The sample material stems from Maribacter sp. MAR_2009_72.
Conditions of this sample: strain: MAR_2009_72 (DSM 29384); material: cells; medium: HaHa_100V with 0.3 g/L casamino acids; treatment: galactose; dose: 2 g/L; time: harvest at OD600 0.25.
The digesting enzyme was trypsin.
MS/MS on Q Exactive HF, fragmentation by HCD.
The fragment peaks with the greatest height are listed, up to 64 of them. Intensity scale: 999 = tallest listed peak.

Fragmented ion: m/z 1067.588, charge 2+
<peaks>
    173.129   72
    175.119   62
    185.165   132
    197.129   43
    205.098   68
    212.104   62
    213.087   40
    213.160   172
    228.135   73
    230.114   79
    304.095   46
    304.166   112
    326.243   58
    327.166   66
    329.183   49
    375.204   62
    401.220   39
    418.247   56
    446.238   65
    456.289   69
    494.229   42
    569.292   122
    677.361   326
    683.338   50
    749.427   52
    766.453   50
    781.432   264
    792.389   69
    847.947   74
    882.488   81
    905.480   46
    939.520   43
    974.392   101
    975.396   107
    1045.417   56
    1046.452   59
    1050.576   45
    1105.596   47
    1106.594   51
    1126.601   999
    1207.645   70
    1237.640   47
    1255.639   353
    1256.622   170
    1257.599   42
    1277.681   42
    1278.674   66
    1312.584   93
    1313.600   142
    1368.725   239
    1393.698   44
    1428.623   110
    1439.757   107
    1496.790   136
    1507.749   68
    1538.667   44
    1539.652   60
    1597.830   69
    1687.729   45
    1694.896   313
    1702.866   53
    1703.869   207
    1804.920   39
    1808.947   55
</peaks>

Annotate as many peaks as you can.
ion	m/z
y1	175.119
a2	185.165
internal NP	212.104
b2	213.160
internal LN	228.135
internal TGA	230.114
b3	326.243
internal PTGA	327.166
y4	456.289
internal PTGALE	569.292
b8-NH3	749.427
b8	766.453
y7	781.432
y16(2+)	847.947
y8	882.488
y10	1126.601
y11-H2O	1237.640
y11	1255.639
y12	1368.725
y13	1439.757
y14	1496.790
y15	1597.830
y16	1694.896
y17	1808.947

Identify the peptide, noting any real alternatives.
VILNPTGALEPFTPNNPLAR - 99%

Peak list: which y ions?
y1, y4, y7, y8, y10, y11, y12, y13, y14, y15, y16 and y17.

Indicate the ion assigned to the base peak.
The ion y10 gives the peak at m/z 1126.601; it corresponds to the last 10 residues (PFTPNNPLAR), charge 1+.